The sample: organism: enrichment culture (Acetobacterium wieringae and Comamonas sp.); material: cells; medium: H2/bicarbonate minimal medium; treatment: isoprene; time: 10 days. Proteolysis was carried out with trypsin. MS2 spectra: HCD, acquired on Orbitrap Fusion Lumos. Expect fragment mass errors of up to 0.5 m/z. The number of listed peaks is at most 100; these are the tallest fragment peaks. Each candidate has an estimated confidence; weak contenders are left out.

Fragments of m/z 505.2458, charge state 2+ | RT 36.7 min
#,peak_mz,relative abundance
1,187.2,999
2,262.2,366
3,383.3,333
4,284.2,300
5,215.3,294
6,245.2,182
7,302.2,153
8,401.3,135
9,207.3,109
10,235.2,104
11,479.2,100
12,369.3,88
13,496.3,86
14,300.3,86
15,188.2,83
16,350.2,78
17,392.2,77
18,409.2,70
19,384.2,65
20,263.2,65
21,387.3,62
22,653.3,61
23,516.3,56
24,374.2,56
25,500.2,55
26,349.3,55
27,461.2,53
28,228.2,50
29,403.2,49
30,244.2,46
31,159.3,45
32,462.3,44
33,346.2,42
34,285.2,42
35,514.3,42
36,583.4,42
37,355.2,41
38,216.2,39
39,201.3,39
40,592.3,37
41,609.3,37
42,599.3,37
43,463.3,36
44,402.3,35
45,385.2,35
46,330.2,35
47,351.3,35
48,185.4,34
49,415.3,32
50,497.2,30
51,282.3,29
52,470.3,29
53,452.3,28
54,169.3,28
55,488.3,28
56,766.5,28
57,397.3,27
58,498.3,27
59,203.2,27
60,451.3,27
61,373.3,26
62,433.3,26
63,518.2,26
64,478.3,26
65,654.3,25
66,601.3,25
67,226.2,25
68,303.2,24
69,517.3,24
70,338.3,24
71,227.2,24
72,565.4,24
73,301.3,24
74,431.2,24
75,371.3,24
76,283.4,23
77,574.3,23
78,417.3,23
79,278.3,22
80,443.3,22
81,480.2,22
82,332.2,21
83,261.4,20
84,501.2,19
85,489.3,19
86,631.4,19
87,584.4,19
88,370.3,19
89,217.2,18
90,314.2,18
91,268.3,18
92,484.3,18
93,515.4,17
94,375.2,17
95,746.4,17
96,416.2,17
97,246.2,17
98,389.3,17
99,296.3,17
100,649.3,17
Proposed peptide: DVSVISFNE 0.99
Modified residues: none
Formula: C44H68N10O17
Intensity explained: 55%
Cleavages seen: 6 of 8
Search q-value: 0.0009
Residues whose order the peaks leave open: D1-V2, N8-E9
What each peak is:
| m/z | ion |
|---|---|
| 262.2 | y2 |
| 409.2 | y3 |
| 609.3 | y5 |
| 215.3 | b2 |
| 302.2 | b3 |
| 401.3 | b4 |
| 514.3 | b5 |
| 601.3 | b6 |
| 244.2 | y2-H2O |
| 245.2 | y2-NH3 |
| 392.2 | y3-NH3 |
| 478.3 | y4-H2O |
| 479.2 | y4-NH3 |
| 592.3 | y5-NH3 |
| 284.2 | b3-H2O |
| 383.3 | b4-H2O |
| 583.4 | b6-H2O |
| 187.2 | a2 |
| 384.2 | b4-H2O 13C |
| 402.3 | b4 13C |
| 480.2 | y4-NH3 13C |
| 515.4 | b5 13C |
| 584.4 | b6-H2O 13C |